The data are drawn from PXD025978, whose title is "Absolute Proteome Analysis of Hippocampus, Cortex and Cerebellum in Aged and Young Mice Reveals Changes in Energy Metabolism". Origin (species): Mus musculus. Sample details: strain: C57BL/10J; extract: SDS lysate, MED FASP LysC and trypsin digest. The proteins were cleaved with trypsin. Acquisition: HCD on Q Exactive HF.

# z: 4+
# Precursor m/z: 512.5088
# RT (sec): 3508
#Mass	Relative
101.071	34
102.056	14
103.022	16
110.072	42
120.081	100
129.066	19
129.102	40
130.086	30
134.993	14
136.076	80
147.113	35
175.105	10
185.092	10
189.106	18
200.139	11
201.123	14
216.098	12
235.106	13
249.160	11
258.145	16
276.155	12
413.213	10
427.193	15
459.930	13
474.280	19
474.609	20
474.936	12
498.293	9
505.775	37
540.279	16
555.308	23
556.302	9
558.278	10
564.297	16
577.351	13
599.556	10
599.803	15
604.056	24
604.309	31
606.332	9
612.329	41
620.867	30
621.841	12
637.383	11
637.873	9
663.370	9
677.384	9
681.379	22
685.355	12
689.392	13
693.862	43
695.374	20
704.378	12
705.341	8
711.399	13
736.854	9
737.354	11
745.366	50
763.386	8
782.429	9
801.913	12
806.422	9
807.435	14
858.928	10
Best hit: GATTNICYNVLDRNVHEK (99%)
PTMs: none; Formula: C86H139N27O29S; Monoisotopic mass: 2045.9953 Da; Error: +5.3 ppm; Bonds covered: 12 of 17; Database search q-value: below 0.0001
Annotated peaks:
y1 +K 147.113
y2 +E 276.155
y3 +H 413.213
y6 +RNV 782.429
y8++ +LD 505.775
y9++ +V 555.308
y10++ +N 612.329
y11++ +Y 693.862
y12++ +C 745.366
y13++ +I 801.913
y14++ +N 858.928
b2 +GA 129.066
y1-H2O 129.102
y1-NH3 130.086
y2-H2O 258.145
y11-NH3++ 685.355
y12-NH3++ 736.854
b5-H2O 427.193
b6-H2O 540.279
a2 101.071
TN internal 216.098
imm(E) 102.056
imm(H) 110.072
imm(Y) 136.076
y12-NH3++ M+1 737.354